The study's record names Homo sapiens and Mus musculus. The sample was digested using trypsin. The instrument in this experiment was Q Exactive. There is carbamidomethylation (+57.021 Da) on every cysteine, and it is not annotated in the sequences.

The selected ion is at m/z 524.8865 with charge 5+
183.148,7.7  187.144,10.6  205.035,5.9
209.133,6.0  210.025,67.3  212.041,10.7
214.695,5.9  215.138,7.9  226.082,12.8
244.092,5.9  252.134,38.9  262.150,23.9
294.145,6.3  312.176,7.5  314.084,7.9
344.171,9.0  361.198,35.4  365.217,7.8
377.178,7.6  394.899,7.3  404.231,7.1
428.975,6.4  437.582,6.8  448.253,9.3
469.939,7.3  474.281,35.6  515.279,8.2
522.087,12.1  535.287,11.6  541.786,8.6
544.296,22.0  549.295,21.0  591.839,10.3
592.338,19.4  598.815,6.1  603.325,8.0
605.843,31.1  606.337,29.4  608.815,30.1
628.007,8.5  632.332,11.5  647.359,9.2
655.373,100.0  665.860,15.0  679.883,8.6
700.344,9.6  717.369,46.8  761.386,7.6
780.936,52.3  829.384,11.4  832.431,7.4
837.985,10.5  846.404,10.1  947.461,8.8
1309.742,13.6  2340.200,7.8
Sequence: KIVHDYRQGIVPPGLTENELWR (prob. 90%)
Mods: none
Formula: C119H186N34O33
Calculated mass: 2619.3922 Da
Intensity explained: 55%
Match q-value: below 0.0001
Source protein: Sideroflexin-1 (SFXN1, Q9H9B4)
Observed mass: 2619.396 Da
Marked peaks: y2 361.20 | y3 474.28 | y4 603.33 | y5 717.37 | y6 846.40 | y7 947.46 | b9++ 549.30 | b10++ 605.84 | b10+++ 404.23 | b11 1309.74 | b11++ 655.37 | b14++ 780.94 | b16+++ 592.34 | y2-NH3 344.17 | y5-NH3 700.34 | y6-NH3 829.38 | y10-H2O++ 598.82 | int(LT-CO) 187.14 | int(LT) 215.14 | int(EN-H2O) 226.08 | int(EN) 244.09 | int(PPG) 252.13 | int(PPGL) 365.22